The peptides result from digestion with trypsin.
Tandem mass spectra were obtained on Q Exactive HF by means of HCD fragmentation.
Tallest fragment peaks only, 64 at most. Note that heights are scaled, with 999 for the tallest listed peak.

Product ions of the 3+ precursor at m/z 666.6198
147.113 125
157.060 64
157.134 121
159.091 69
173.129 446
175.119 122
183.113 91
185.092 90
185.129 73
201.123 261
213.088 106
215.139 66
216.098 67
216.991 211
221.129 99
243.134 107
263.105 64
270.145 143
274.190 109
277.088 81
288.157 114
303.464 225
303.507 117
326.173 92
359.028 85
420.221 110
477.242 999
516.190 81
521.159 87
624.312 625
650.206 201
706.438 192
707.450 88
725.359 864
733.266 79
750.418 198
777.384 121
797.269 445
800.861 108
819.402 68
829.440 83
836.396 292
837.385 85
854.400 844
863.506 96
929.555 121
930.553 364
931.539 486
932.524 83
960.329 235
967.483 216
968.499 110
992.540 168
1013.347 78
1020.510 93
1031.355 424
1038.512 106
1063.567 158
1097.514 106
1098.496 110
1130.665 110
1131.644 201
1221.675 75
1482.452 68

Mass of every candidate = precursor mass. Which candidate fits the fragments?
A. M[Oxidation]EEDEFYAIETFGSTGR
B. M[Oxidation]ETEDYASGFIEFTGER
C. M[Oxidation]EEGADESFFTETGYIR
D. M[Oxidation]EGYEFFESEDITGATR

A
How many b and y ions does each candidate match? 14 for A, 2 for B, 3 for C and 2 for D.

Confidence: very high, 99%
Ion assignments:
y1	175.119
y4	420.221
y5	477.242
y6	624.312
y7	725.359
y8	854.400
y9	967.483
y10	1038.512
b2	277.088
b4	521.159
b5	650.206
b6	797.269
b7	960.329
b8	1031.355
y8-H2O	836.396
y8-NH3	837.385
y10-H2O	1020.510
b2-CH4SO	213.088
b6-CH4SO	733.266
b8-H2O	1013.347
internal-AI-CO	157.134
internal-AI	185.129
internal-IE-CO	215.139
internal-IE	243.134